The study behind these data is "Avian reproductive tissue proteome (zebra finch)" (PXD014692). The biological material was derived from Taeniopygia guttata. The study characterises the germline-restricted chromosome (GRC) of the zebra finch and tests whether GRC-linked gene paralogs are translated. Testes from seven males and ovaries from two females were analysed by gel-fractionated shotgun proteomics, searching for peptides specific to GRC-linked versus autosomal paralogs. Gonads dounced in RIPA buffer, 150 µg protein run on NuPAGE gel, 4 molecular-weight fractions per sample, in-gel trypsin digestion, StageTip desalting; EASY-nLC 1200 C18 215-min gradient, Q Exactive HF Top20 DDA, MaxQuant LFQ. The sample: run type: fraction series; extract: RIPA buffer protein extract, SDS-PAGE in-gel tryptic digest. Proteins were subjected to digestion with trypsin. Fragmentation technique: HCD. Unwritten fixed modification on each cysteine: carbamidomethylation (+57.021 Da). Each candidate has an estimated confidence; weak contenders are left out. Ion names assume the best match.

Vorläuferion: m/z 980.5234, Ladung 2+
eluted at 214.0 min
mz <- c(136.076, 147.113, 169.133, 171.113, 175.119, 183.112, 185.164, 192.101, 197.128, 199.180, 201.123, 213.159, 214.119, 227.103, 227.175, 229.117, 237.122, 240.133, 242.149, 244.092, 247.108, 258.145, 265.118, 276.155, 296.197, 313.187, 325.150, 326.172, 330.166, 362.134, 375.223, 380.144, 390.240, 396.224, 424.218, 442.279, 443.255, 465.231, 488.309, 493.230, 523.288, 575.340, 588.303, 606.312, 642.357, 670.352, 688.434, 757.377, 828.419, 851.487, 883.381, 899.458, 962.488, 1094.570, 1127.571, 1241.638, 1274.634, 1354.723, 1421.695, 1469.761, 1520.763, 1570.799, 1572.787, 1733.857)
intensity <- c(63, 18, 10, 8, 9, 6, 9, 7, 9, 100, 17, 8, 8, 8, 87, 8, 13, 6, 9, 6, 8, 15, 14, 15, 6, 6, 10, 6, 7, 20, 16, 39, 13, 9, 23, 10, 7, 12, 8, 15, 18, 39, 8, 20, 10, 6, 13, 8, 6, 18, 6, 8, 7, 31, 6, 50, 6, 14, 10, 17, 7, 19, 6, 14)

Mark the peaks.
[(136.08, "imm. Y"), (147.11, "y(1)+"), (183.11, "internal IS-H2O"), (185.16, "internal LV-CO"), (199.18, "a(2)+"), (201.12, "internal IS"), (213.16, "internal LV"), (227.18, "b(2)+"), (229.12, "internal DI"), (237.12, "internal YT-CO"), (244.09, "internal NE"), (247.11, "internal YT-H2O"), (258.15, "y(2)-H2O+"), (265.12, "internal YT"), (276.16, "y(2)+"), (330.17, "internal TDI"), (362.13, "internal YTD-H2O"), (375.22, "y(3)+"), (380.14, "internal YTD"), (390.24, "b(3)+"), (488.31, "y(4)+"), (493.23, "internal IYTD"), (575.34, "y(5)+"), (588.30, "b(5)-H2O+"), (606.31, "b(5)+"), (851.49, "y(7)+"), (962.49, "b(8)-H2O+"), (1094.57, "y(9)+"), (1241.64, "y(10)+"), (1354.72, "y(11)+"), (1469.76, "y(12)+"), (1570.80, "y(13)+"), (1733.86, "y(14)+")]

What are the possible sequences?
LIYTDIFNEYISLVEK, 99%

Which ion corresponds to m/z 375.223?
m/z 375.223 = y(3)+; the last 3 residues (VEK), charge 1+.